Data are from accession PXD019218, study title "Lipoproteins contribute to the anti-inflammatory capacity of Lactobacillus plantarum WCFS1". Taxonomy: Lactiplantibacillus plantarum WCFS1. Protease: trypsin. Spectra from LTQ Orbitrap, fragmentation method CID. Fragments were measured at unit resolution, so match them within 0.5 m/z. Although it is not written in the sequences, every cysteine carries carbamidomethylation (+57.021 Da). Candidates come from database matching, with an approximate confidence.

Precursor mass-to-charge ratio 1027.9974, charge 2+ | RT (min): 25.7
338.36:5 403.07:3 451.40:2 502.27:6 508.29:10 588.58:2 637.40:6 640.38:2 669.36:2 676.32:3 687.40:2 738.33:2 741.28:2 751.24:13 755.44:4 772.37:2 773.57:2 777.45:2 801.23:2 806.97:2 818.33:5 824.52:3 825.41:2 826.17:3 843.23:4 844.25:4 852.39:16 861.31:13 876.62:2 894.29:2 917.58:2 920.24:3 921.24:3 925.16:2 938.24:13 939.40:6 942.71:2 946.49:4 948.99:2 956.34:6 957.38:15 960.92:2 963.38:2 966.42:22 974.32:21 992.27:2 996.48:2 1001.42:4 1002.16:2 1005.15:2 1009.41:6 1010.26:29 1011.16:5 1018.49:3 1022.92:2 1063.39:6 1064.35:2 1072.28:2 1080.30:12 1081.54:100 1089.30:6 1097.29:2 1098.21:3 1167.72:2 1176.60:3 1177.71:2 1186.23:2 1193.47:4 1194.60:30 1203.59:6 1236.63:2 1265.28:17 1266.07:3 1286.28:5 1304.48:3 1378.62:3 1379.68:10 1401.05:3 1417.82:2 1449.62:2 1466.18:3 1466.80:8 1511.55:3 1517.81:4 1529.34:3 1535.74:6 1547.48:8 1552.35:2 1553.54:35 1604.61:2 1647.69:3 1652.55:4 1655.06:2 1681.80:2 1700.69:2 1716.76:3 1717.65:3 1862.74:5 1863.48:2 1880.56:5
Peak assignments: 338.36 y2 +YR, 508.29 y4 +GL, 637.40 y5 +E, 751.24 y6 +N, 852.39 y7 +T, 966.42 y8 +N, 1081.54 y9 +N(+0.98), 1194.60 y10 +L, 1265.28 y11 +A, 1379.68 y12 +N, 1466.80 y13 +S, 1553.54 y14 +S, 777.45 y14²⁺, 876.62 y16²⁺ +VV, 403.07 b4, 502.27 b5 +V, 676.32 b7 +SS, 861.31 b9 +NA, 974.32 b10 +L, 1089.30 b11 +N(+0.98), 1203.59 b12 +N, 1304.48 b13 +T, 1547.48 b15 +NE, 1063.39 y9-H2O, 1176.60 y10-H2O, 1449.62 y13-NH3, 1535.74 y14-H2O, 843.23 b9-H2O, 956.34 b10-H2O, 957.38 b10-NH3, 1700.69 b17-NH3, 1862.74 b18-H2O, 946.49 a10, 1177.71 y10-H2O isotope
Call: STDVVSSNALN(+0.98)NTNEGLYR
How sure: 0.98
Modifications: deamidation on N11; Formula: C84H135N25O35; Calculated mass: 2053.9552 Da; Error: +12.2 ppm; Backbone bonds with an ion: 14 of 18; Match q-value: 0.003; Protein: Oligopeptide ABC transporter, substrate binding protein (oppA, F9UN51); Protein positions: 52-70; Neutral mass: 2053.980 Da